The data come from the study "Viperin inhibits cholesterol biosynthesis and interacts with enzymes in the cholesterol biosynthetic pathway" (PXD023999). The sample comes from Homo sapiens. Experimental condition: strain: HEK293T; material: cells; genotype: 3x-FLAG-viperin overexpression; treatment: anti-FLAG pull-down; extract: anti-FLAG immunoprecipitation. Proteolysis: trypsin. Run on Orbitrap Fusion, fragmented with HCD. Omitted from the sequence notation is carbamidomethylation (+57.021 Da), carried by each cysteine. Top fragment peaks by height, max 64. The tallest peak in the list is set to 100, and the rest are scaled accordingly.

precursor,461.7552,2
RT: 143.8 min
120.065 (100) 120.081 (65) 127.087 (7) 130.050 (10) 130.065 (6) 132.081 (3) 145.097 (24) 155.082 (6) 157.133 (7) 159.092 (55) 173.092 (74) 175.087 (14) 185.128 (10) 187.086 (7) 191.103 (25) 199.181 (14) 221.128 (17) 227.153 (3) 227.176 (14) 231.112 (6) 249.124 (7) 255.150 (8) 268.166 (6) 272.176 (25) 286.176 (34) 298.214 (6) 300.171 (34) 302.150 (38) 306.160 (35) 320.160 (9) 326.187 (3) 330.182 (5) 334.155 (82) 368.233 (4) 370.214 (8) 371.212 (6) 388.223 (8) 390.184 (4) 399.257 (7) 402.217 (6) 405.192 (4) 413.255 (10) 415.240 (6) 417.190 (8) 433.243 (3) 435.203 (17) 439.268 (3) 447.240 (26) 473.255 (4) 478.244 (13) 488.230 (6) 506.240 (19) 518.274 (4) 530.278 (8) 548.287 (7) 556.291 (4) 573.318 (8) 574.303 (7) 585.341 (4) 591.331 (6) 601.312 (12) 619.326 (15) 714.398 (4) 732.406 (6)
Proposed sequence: ATFWLLAT (prob. 99%)
Calculated monoisotopic mass: 921.4960 Da
Error: -0.2 ppm
Cleavages seen: 6 of 7
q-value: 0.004
Source protein: S-adenosylmethionine-dependent nucleotide dehydratase RSAD2 (RSAD2, Q8WXG1)
Protein positions: 37-44
Organism: Homo sapiens
Observed mass: 921.496 Da
Peptide ends: one end was not made by the enzyme
Annotated peaks: 120.065 y1, 334.155 internal FW, 173.092 b2, 120.081 imm F, 159.092 imm W, 302.150 b3-H2O, 306.160 internal FW-CO, 286.176 y3-H2O, 300.171 internal WL, 447.240 internal FWL, 191.103 y2, 272.176 internal WL-CO, 145.097 a2, 506.240 b4, 221.128 internal TF-CO, 435.203 internal TFW, 619.326 b5, 227.176 internal LL, 199.181 internal LL-CO, 478.244 a4, 601.312 b5-H2O, 413.255 internal WLL, 185.128 internal LA, 320.160 b3, 417.190 internal TFW-H2O, 399.257 y4-H2O, 249.124 internal TF, 157.133 internal LA-CO, 548.287 internal TFWL, 231.112 internal TF-H2O, 155.082 b2-H2O, 488.230 b4-H2O, 591.331 a5, 298.214 internal LLA, 732.406 b6, 585.341 y5-H2O, 714.398 b6-H2O